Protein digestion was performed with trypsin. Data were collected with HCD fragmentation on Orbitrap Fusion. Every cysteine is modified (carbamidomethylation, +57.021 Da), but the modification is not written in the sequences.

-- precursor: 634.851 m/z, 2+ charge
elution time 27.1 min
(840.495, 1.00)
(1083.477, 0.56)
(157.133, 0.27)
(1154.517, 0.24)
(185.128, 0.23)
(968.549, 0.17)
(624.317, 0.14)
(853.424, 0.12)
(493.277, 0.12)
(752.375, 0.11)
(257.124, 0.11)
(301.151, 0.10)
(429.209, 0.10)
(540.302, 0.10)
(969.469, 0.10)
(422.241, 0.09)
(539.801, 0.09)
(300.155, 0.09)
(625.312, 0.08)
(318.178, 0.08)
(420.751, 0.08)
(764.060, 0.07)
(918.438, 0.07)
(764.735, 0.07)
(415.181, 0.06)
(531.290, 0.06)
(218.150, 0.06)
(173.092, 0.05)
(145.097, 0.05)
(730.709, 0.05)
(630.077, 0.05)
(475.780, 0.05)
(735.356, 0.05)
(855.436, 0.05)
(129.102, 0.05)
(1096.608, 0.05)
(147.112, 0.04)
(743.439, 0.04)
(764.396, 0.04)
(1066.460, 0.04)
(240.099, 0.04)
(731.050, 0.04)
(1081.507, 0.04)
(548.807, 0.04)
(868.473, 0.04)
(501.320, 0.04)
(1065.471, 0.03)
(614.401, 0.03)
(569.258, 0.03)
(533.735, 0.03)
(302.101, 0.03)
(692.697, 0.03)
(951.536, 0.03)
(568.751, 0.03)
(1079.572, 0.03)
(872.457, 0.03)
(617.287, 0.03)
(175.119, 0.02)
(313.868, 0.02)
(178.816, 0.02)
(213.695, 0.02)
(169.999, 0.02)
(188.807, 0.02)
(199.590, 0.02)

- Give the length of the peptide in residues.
  11 residues in total.

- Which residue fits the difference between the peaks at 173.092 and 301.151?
  Gap 128.059: glutamine (Q), residue mass 128.059.

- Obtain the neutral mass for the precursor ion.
  The neutral mass is 1267.687 Da, from (m/z − 1.00728) × 2.

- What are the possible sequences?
  TAQQPELNIVR
ID confidence: secure
Other candidates: none in contention

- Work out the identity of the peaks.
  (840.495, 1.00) y7+
(1083.477, 0.56) n/a
(157.133, 0.27) n/a
(1154.517, 0.24) n/a
(185.128, 0.23) n/a
(968.549, 0.17) y8+
(624.317, 0.14) n/a
(853.424, 0.12) n/a
(493.277, 0.12) n/a
(752.375, 0.11) n/a
(257.124, 0.11) n/a
(301.151, 0.10) b3+
(429.209, 0.10) b4+
(540.302, 0.10) y9-NH3++
(969.469, 0.10) n/a
(422.241, 0.09) n/a
(539.801, 0.09) y9-H2O++
(300.155, 0.09) n/a
(625.312, 0.08) n/a
(318.178, 0.08) n/a
(420.751, 0.08) y7++
(764.060, 0.07) n/a
(918.438, 0.07) n/a
(764.735, 0.07) n/a
(415.181, 0.06) n/a
(531.290, 0.06) n/a
(218.150, 0.06) n/a
(173.092, 0.05) b2+
(145.097, 0.05) a2+
(730.709, 0.05) n/a
(630.077, 0.05) n/a
(475.780, 0.05) y8-H2O++
(735.356, 0.05) n/a
(855.436, 0.05) n/a
(129.102, 0.05) n/a
(1096.608, 0.05) y9+
(147.112, 0.04) n/a
(743.439, 0.04) y6+
(764.396, 0.04) n/a
(1066.460, 0.04) n/a
(240.099, 0.04) n/a
(731.050, 0.04) n/a
(1081.507, 0.04) n/a
(548.807, 0.04) y9++
(868.473, 0.04) n/a
(501.320, 0.04) y4+
(1065.471, 0.03) n/a
(614.401, 0.03) y5+
(569.258, 0.03) n/a
(533.735, 0.03) n/a
(302.101, 0.03) n/a
(692.697, 0.03) n/a
(951.536, 0.03) y8-NH3+
(568.751, 0.03) n/a
(1079.572, 0.03) y9-NH3+
(872.457, 0.03) n/a
(617.287, 0.03) n/a
(175.119, 0.02) y1+
(313.868, 0.02) n/a
(178.816, 0.02) n/a
(213.695, 0.02) n/a
(169.999, 0.02) n/a
(188.807, 0.02) n/a
(199.590, 0.02) n/a

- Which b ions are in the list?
  b2, b3 and b4.

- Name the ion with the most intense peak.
  That's y7+ at m/z 840.495, in other words the last 7 residues (PELNIVR), charge 1+.